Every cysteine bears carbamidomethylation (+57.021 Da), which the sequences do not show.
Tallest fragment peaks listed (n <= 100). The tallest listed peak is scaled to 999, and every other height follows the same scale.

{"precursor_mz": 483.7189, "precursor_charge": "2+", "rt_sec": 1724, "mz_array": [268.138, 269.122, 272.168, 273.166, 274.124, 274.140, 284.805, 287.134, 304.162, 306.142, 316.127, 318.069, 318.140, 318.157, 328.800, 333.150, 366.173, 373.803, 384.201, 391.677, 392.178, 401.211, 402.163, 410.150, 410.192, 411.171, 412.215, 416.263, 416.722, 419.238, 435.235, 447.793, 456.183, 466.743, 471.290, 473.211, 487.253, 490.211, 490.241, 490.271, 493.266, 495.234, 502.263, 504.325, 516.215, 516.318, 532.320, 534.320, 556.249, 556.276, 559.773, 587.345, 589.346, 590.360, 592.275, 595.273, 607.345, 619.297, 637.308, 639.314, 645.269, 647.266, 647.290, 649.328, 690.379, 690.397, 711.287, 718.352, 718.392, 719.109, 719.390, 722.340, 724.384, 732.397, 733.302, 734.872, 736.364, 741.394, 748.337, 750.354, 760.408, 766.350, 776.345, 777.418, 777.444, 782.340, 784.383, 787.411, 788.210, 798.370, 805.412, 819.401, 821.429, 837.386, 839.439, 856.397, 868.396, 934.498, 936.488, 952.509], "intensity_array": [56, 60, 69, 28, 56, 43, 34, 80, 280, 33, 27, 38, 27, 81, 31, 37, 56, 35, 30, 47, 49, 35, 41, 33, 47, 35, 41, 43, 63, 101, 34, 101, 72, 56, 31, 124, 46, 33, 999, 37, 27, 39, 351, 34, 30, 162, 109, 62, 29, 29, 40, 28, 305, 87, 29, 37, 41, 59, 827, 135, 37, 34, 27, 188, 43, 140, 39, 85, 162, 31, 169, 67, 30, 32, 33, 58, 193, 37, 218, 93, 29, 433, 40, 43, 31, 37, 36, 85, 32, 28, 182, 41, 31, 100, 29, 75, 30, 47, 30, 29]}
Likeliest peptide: EAEFWER
Certainty: 99%
Modified residues: none
Molecular formula: C44H59N11O14
Calculated mass: 965.4243 Da
Mass error: -1.1 ppm
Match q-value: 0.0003
Stretches of unproven order: E6-R7
Peaks accounted for:
| m/z | ion |
|---|---|
| 304.162 | y2 +ER |
| 490.241 | y3 +W |
| 637.308 | y4 +F |
| 766.350 | y5 +E |
| 837.386 | y6 +A |
| 287.134 | y2-NH3 |
| 473.211 | y3-NH3 |
| 619.297 | y4-H2O |
| 748.337 | y5-H2O |
| 410.192 | y6-H2O++ |
| 645.269 | b5-H2O |

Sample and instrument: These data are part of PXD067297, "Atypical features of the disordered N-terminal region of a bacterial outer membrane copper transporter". Sample source (organism): Caulobacter vibrioides NA1000. Recorded for this sample: strain: NA1000; medium: PYE. The peptides result from digestion with trypsin. Mass spectrometer: timsTOF Pro.